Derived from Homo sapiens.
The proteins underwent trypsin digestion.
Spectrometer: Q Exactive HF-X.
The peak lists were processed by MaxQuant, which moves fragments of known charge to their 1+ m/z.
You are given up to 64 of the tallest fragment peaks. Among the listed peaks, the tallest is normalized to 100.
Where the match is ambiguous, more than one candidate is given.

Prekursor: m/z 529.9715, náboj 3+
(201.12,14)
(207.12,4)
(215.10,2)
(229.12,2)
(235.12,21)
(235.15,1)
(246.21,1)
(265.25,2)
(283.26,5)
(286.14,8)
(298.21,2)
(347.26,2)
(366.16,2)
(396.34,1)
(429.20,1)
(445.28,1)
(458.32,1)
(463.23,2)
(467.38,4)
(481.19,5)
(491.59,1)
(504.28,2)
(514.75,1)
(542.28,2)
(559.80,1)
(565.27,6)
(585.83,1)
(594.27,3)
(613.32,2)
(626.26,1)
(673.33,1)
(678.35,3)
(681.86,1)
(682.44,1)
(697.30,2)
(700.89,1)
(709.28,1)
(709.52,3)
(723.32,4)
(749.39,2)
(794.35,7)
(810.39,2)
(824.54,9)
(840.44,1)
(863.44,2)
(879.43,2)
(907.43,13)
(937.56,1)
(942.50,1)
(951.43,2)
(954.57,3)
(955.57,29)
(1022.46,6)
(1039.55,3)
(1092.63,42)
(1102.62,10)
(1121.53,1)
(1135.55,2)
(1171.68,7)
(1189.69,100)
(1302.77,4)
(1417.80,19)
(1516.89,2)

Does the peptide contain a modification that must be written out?
Yes, the peptide has a SILAC label on K13 and a SILAC label on K14.

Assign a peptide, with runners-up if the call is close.
1. AVDIPHMDIEALK(+4.03)K(+4.03) - 99%

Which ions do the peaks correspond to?
1189.69 is y10, 1092.63 is y9, 955.57 is y8, 235.12 is internal PH, 1417.80 is y12, 201.12 is internal DI-CO, 824.54 is y7, 286.14 is b3, 1171.68 is y10-H2O, 283.26 is y2, 481.19 is internal PHMD, 1302.77 is y11, 207.12 is internal PH-CO, 723.32 is internal PHMDIE, 467.38 is y4, 594.27 is internal PHMDI, 463.23 is internal DIPH, 215.10 is internal VD, 366.16 is internal PHM, 229.12 is internal DI, 265.25 is y2-H2O, 246.21 is internal LK(+4.03), 1121.53 is b10, 396.34 is y3, 937.56 is y8-H2O, 700.89 is y12-NH3 2+